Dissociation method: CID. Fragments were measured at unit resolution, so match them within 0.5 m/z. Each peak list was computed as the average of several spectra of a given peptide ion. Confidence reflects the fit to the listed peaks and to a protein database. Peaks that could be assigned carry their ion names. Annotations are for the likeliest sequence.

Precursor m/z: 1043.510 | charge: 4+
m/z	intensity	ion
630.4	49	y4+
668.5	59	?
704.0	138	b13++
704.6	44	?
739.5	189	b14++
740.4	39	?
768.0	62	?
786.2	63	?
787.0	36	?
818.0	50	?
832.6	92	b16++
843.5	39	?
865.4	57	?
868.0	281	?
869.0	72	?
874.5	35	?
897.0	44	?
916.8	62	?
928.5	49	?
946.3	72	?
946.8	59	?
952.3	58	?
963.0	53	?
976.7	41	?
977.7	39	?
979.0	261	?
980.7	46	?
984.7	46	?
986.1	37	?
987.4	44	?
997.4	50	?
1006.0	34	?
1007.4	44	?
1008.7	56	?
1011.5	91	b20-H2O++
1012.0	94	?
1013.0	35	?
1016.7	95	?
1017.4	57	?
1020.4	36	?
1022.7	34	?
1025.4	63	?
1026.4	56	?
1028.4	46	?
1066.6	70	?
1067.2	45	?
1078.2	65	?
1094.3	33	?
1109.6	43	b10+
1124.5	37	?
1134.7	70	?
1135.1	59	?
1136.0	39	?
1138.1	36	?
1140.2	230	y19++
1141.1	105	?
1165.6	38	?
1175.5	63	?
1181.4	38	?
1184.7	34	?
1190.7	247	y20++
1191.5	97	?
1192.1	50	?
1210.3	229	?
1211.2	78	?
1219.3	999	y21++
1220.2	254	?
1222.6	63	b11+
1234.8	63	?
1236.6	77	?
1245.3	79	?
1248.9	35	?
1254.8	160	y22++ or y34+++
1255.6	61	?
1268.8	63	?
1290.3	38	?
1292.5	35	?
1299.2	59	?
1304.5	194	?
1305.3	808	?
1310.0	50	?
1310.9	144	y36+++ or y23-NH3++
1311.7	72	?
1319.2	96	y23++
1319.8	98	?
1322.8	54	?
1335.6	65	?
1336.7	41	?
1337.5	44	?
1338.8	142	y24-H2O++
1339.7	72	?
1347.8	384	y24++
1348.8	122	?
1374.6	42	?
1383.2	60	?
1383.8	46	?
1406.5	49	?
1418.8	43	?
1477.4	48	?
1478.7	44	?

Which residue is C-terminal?
R = arginine.

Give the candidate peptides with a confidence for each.
LQPALQTLDELLAAGEAGTFDIAVVDADKENC(cam)TAYYER 99%

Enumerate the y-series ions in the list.
y4, y19, y20, y21, y23 and y24.

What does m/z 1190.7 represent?
That's y20++ at m/z 1190.7, in other words the last 20 residues (TFDIAVVDADKENCTAYYER), charge 2+.

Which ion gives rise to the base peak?
The signal at m/z 1219.3 corresponds to y21++, namely the last 21 residues (GTFDIAVVDADKENCTAYYER), charge 2+.

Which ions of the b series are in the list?
b10, b11, b13, b14 and b16.